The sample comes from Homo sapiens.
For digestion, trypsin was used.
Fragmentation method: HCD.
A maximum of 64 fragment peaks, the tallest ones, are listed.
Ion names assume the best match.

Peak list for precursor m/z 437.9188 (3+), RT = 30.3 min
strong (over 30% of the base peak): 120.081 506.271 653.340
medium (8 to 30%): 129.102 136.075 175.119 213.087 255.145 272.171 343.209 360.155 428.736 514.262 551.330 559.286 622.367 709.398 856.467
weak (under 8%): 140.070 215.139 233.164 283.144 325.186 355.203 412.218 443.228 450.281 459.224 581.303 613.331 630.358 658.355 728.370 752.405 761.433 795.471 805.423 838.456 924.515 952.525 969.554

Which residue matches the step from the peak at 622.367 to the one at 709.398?
Subtraction gives 87.031, which matches the residue mass of serine (S) (87.032).

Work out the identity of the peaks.
450.281 (y3 +FRK); 551.330 (y4 +T); 622.367 (y5 +A); 709.398 (y6 +S); 355.203 (y6++); 856.467 (y7 +F); 428.736 (y7++); 969.554 (y8 +L); 129.102 (y1-H2O); 838.456 (y7-H2O); 952.525 (y8-NH3); 213.087 (b2-NH3); 325.186 (b3-H2O); 215.139 (int. TL); 120.081 (imm(F))

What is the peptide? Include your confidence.
QTLLFSATFRK
P(correct): 0.99

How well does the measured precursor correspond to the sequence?
The calculated m/z is 437.9188, so the error is -0.1 ppm.

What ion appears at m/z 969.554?
Peak m/z 969.554 -> y8: the last 8 residues (LFSATFRK), charge 1+.

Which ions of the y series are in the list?
y3, y4, y5, y6, y7 and y8.